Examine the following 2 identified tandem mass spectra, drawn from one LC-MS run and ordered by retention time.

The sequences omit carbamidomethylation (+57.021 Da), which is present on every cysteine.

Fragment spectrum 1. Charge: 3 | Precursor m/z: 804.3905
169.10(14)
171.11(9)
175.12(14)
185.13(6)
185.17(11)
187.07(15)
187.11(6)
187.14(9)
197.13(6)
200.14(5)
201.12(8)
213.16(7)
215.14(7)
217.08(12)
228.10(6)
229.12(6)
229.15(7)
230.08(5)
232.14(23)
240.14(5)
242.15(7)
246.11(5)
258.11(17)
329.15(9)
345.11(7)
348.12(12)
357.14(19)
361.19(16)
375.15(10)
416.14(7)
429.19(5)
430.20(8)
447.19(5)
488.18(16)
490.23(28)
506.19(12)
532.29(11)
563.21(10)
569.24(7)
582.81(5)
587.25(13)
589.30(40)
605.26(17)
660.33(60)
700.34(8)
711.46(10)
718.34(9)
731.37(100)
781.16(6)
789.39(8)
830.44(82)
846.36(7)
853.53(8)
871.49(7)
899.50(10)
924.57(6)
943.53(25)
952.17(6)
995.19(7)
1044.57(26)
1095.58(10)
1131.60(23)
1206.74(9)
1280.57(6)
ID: SASEMVLADDNFSTIVAAVEEGR (0.99)
Error: +7.2 ppm
Intensity explained: 78%
Neutral mass: 2410.150 Da
Order not fixed by the main ion series: S1-S3, D9-F12
Annotation: 171.11 (int VA), 175.12 (y1), 185.13 (int LA), 185.17 (int VL-CO), 187.07 (int AD), 187.14 (int TI-CO), 197.13 (int TI-H2O), 201.12 (int VE-CO), 213.16 (int VL), 215.14 (int TI), 217.08 (int SE), 228.10 (b3-H2O), 229.12 (int VE), 230.08 (int DN), 232.14 (y2), 242.15 (int VAA), 246.11 (b3), 345.11 (int DDN), 348.12 (int SEM), 357.14 (b4-H2O), 361.19 (y3), 375.15 (b4), 416.14 (int ADDN), 447.19 (int SEMV), 488.18 (b5-H2O), 490.23 (y4), 506.19 (b5), 587.25 (b6-H2O), 589.30 (y5), 605.26 (b6), 660.33 (y6), 700.34 (b7-H2O), 718.34 (b7), 731.37 (y7), 789.39 (b8), 830.44 (y8), 943.53 (y9), 1044.57 (y10), 1131.60 (y11)

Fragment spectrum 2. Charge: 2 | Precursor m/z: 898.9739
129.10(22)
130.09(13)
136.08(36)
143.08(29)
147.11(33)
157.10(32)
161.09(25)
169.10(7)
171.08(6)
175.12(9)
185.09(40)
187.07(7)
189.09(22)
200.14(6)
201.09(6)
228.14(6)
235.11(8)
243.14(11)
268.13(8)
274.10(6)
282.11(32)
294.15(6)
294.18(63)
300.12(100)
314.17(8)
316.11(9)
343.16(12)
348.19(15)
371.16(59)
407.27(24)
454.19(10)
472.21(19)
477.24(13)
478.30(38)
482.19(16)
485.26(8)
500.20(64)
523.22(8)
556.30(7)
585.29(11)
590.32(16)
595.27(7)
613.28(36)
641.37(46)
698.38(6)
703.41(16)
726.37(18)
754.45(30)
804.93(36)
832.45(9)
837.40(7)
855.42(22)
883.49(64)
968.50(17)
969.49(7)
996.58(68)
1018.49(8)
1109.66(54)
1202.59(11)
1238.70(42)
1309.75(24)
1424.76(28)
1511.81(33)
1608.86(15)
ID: MPSDQELLELYALFK (0.99)
Error: +14.8 ppm
Intensity explained: 48%
Neutral mass: 1795.933 Da
Order not fixed by the main ion series: M1-Q5
Annotation: 129.10 (y1-H2O), 130.09 (y1-NH3), 136.08 (Imm-Y), 147.11 (y1), 282.11 (int PSD-H2O), 294.18 (y2), 300.12 (int PSD), 348.19 (int LYA), 407.27 (y3), 477.24 (int ELYA), 478.30 (y4), 485.26 (int ELLE), 641.37 (y5), 754.45 (y6), 883.49 (y7), 996.58 (y8), 1109.66 (y9), 1238.70 (y10)

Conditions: Digestion enzyme: trypsin. Instrument for these spectra: Q Exactive HF.